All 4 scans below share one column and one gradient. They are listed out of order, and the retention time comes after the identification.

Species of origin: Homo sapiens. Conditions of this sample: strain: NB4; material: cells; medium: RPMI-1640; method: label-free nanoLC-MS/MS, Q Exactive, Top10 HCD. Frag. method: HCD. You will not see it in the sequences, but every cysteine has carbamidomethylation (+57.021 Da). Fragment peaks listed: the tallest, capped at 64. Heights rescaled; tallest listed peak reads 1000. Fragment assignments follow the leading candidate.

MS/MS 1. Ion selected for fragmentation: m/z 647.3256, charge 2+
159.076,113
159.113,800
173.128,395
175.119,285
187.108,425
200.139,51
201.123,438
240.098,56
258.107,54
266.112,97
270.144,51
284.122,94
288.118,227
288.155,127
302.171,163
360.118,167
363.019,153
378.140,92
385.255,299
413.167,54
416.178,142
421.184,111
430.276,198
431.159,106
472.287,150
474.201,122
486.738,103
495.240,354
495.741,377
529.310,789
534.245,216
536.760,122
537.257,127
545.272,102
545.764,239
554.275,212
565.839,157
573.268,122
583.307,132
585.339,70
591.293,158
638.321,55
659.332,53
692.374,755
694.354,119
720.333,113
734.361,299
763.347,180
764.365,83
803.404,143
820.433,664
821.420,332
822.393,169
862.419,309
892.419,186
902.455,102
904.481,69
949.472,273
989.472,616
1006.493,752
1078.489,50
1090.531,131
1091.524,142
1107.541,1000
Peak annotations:
y10: 1107.541
a2: 159.113
y5: 529.310
y6: 692.374
y9: 1006.493
y7: 820.433
y9-NH3: 989.472
internal VT: 201.123
b2: 187.108
internal VT-CO: 173.128
y9-NH3^2+ M+1: 495.741
y9-NH3^2+: 495.240
y3: 385.255
y1: 175.119
y8: 949.472
y10-NH3^2+: 545.764
internal TGE: 288.118
y10^2+: 554.275
y4: 472.287
y7-NH3: 803.404
internal TGEQ: 416.178
b3: 288.155
internal TG: 159.076
y10-H2O^2+: 545.272
internal EQ-H2O: 240.098
prec-H2O^2+: 638.321
internal EQ: 258.107
b3-H2O: 270.144
Leading candidate: SVTGEQYGSPIR
Confidence in the match: 99%
tR = 47.5 min

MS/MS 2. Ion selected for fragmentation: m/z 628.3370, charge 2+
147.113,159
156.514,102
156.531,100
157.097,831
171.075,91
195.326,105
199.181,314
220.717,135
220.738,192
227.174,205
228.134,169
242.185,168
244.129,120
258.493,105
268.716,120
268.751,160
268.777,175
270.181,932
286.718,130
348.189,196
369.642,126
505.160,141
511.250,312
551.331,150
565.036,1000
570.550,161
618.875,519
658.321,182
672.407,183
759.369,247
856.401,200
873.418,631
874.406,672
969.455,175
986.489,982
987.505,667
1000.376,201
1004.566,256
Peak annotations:
y8: 986.489
b2: 270.181
b1: 157.097
y7: 873.418
internal II-CO: 199.181
y4: 511.250
y6: 759.369
internal II: 227.174
y3: 348.189
y5: 658.321
y8-NH3: 969.455
internal IN: 228.134
a2: 242.185
y1: 147.113
y2-NH3: 244.129
Leading candidate: (+43.01)-LIINTFYSNK
Confidence in the match: 99%
tR = 103.4 min

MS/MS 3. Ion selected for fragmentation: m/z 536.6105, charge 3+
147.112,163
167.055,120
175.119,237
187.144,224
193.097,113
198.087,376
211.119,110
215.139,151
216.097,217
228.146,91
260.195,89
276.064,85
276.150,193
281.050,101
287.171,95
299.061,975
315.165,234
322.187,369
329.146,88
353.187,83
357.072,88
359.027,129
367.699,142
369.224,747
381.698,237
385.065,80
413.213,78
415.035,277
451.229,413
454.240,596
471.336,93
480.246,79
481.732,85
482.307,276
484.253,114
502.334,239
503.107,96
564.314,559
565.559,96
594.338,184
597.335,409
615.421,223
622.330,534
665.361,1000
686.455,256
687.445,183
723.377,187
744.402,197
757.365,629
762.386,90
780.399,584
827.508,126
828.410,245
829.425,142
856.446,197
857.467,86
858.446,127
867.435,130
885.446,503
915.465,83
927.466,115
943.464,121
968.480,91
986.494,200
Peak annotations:
y5: 665.361
b4: 454.240
b8: 780.399
y4: 564.314
b6: 622.330
y7: 885.446
y3: 451.229
y2: 322.187
b8-H2O^2+: 381.698
y1: 175.119
internal TL-CO: 187.144
y8: 986.494
b5^2+: 276.150
b7: 723.377
a6: 594.338
internal TL: 215.139
y7-H2O: 867.435
b9: 943.464
b2-NH3: 211.119
b2: 228.146
y8-H2O: 968.480
b8-H2O: 762.386
b7-H2O^2+: 353.187
a9: 915.465
Leading candidate: ARPEPATGYTLEFR
Confidence in the match: 99%
tR = 58.8 min

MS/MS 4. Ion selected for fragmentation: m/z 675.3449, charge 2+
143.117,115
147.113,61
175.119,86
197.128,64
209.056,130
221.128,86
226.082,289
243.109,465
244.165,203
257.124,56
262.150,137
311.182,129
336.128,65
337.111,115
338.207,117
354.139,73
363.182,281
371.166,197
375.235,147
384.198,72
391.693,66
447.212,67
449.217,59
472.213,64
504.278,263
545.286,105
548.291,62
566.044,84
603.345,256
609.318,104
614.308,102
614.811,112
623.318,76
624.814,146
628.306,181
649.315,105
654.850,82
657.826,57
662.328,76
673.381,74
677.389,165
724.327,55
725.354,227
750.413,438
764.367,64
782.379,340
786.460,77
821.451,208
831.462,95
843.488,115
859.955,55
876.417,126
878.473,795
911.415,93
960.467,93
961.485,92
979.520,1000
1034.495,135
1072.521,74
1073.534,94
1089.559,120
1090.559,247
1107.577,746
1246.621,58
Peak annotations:
y9: 979.520
y8: 878.473
y10: 1107.577
b2: 243.109
y6: 750.413
b2-NH3: 226.082
y4: 504.278
y5: 603.345
y10-NH3: 1090.559
y7: 821.451
b3: 371.166
y3: 375.235
y2: 262.150
y10-H2O: 1089.559
y10-H2O^2+: 545.286
y11-H2O^2+: 609.318
y1: 175.119
b3-NH3: 354.139
b4: 472.213
internal QQ: 257.124
Leading candidate: NQQTGAFVEISR
Confidence in the match: 99%
tR = 55.9 min